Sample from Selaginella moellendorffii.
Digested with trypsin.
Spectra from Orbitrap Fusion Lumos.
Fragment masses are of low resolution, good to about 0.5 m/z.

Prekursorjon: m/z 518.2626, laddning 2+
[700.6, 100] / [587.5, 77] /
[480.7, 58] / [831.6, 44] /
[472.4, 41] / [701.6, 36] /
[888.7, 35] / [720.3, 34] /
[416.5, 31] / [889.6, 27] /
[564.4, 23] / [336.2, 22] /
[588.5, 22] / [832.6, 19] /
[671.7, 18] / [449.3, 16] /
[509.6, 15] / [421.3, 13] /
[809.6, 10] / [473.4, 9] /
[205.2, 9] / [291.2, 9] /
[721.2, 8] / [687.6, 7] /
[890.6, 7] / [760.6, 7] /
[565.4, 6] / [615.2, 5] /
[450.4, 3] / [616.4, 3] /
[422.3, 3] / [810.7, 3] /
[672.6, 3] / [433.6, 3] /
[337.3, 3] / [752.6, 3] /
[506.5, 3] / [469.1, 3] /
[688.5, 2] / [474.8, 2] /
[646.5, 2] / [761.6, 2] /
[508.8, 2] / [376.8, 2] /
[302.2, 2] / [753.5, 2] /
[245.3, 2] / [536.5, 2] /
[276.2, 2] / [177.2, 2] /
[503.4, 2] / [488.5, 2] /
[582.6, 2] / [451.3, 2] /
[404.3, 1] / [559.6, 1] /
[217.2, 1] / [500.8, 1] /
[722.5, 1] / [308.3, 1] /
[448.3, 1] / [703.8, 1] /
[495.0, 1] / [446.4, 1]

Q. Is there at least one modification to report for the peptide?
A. The answer is no.

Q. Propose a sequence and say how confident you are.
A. FGMLDPVEK, 99%

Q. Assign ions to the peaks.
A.
205.2 → b2
336.2 → b3
416.5 → y7++
421.3 → a4
449.3 → b4
450.4 → b4 M+1
472.4 → y4
473.4 → y4 M+1
509.6 → prec-H2O++
564.4 → b5
565.4 → b5 M+1
587.5 → y5
588.5 → y5 M+1
700.6 → y6
701.6 → y6 M+1
760.6 → b7
761.6 → b7 M+1
831.6 → y7
832.6 → y7 M+1
888.7 → y8

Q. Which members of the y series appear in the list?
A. y4, y5, y6, y7 and y8.

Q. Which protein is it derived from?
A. Peroxiredoxin (SELMODRAFT_181036, D8SMC0), residues 109 to 117; the same sequence is also encoded elsewhere (other genes: 1).